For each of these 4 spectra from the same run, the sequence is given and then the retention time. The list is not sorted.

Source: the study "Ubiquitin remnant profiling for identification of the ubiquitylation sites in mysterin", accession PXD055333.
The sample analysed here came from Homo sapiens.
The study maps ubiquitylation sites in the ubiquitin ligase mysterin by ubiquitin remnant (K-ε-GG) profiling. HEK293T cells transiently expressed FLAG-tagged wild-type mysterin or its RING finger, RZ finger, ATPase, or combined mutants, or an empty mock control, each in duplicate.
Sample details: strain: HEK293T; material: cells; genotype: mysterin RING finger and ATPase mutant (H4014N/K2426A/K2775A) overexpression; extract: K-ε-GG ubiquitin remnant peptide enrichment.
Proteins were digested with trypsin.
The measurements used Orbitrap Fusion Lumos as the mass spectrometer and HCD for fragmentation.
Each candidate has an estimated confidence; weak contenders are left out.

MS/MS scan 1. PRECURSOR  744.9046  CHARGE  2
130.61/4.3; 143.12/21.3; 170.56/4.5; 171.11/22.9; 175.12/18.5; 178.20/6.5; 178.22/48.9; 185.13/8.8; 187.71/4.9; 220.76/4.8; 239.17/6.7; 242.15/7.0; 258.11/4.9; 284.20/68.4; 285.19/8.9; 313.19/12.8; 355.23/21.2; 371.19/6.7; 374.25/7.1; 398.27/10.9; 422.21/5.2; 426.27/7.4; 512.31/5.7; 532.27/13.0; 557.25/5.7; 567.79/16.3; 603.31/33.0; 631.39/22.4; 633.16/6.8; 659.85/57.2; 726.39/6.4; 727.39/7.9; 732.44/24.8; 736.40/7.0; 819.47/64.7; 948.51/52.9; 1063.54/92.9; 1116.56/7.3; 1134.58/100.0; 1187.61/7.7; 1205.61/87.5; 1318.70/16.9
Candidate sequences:
  GILAADESTGSIAKR: very high
Peaks accounted for: a(2) at 143.12, b(2) at 171.11, y(1) at 175.12, int(LA) at 185.13, int(AAD) at 258.11, b(3) at 284.20, b(4) at 355.23, int(LAAD) at 371.19, y(3) at 374.25, a(5) at 398.27, b(5) at 426.27, y(10) 2+ at 532.27, y(11) 2+ at 567.79, y(12) 2+ at 603.31, y(6) at 631.39, y(13) 2+ at 659.85, y(7) at 732.44, p-NH3 2+ at 736.40, y(8) at 819.47, y(9) at 948.51, y(10) at 1063.54, y(11)-H2O at 1116.56, y(11) at 1134.58, y(12)-H2O at 1187.61, y(12) at 1205.61, y(13) at 1318.70
Eluted at 51.0 min

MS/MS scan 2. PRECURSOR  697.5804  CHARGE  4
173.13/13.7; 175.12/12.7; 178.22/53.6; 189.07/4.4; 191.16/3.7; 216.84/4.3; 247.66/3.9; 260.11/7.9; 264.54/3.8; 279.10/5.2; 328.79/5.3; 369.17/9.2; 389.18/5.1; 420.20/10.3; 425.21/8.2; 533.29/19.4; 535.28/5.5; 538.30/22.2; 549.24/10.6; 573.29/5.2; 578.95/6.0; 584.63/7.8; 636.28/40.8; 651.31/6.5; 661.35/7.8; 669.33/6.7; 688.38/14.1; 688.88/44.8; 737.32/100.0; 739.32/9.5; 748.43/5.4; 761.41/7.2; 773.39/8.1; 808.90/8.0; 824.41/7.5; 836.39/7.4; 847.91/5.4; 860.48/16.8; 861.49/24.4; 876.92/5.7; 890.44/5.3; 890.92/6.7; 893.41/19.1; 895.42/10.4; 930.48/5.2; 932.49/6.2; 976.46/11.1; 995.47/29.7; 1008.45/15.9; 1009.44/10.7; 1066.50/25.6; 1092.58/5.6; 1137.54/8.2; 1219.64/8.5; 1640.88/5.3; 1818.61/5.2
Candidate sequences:
  SLSHLPLHSSK(gg)EDAYDGVTSENMR: very high
Peaks accounted for: a(2) at 173.13, y(1) at 175.12, int(YD) at 279.10, y(6) 2+ at 369.17, y(3) at 420.20, b(4) at 425.21, b(5) at 538.30, y(4) at 549.24, y(5) at 636.28, b(17) 3+ at 651.31, y(6) at 737.32, b(7) at 748.43, b(13) 2+ at 773.39, b(14) 2+ at 808.90, y(7) at 836.39, b(15) 2+ at 890.44, y(8) at 893.41, b(17) 2+ at 976.46, y(9) at 1008.45
Eluted at 56.6 min

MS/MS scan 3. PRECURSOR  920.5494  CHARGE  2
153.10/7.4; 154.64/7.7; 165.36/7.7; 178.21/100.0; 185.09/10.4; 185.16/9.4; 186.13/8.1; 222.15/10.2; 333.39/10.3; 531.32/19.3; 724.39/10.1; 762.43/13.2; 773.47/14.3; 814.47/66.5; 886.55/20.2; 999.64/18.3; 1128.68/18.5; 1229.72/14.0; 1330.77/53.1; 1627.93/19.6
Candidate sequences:
  VLPSITTEILK(gg)SVVAR: very high
Peaks accounted for: int(PS) at 185.09, a(2) at 185.16, y(5) at 531.32, y(6) at 773.47, y(14) 2+ at 814.47, y(7) at 886.55, y(8) at 999.64, y(9) at 1128.68, y(10) at 1229.72, y(11) at 1330.77, y(14) at 1627.93
Eluted at 89.7 min

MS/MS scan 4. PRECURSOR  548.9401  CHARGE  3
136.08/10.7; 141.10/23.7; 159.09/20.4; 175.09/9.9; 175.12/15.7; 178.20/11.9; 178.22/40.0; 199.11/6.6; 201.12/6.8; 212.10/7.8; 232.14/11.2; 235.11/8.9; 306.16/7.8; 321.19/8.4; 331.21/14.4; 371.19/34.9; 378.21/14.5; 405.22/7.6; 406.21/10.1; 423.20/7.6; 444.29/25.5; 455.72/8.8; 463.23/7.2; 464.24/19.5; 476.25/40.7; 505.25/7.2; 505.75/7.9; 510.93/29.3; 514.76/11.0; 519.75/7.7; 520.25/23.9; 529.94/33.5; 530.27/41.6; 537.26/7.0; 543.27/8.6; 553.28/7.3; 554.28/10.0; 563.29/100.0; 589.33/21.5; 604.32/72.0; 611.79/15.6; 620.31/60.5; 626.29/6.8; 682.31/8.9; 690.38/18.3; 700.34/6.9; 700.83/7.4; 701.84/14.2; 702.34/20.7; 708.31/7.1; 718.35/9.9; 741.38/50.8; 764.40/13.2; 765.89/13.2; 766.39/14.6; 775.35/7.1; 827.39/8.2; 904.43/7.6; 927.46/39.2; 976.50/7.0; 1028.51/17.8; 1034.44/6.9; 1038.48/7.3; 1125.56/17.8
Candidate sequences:
  K(gg)YNPTWHC(cam)IVGR: very high
Peaks accounted for: Y immonium at 136.08, W immonium at 159.09, y(1) at 175.12, int(PT) at 199.11, int(NP) at 212.10, y(2) at 232.14, y(3) at 331.21, y(6) 2+ at 371.19, a(2) at 378.21, b(2) at 406.21, y(4) at 444.29, y(7)-NH3 2+ at 455.72, y(7) 2+ at 464.24, y(8)-H2O 2+ at 505.75, y(8) 2+ at 514.76, b(3) at 520.25, p-NH3 3+ at 543.27, y(9)-H2O 2+ at 554.28, y(9) 2+ at 563.29, y(5) at 604.32, y(10)-NH3 2+ at 611.79, y(10) 2+ at 620.31, b(5)-H2O at 700.34, y(11) 2+ at 701.84, y(11) 2+ 13C at 702.34, b(5) at 718.35, y(6) at 741.38, b(6) at 904.43, y(7) at 927.46, y(8) at 1028.51, y(9) at 1125.56
Eluted at 50.1 min